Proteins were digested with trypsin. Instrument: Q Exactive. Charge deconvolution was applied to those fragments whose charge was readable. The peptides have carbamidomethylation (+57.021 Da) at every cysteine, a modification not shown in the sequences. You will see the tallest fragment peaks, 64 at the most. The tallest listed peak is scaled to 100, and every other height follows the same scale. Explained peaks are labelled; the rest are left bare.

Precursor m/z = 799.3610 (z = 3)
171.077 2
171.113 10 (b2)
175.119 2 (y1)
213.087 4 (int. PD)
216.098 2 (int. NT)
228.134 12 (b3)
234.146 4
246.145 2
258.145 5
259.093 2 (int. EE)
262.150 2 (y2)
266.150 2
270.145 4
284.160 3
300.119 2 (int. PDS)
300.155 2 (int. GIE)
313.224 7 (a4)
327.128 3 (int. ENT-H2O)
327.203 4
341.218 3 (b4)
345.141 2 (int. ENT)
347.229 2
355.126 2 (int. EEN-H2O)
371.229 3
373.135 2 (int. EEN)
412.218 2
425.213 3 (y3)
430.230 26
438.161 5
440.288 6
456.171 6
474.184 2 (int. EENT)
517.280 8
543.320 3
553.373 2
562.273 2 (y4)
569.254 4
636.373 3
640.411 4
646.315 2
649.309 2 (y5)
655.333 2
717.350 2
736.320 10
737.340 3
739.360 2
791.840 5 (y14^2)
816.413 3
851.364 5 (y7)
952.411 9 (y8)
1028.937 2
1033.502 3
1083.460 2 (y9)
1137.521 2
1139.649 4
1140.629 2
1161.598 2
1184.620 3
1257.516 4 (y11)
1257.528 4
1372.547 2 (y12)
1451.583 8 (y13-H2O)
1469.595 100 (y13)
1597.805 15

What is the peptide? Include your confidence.
1. AVGIEENTIPDSSMTDSSHYSR 99%

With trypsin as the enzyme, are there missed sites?
Missed cleavages: none.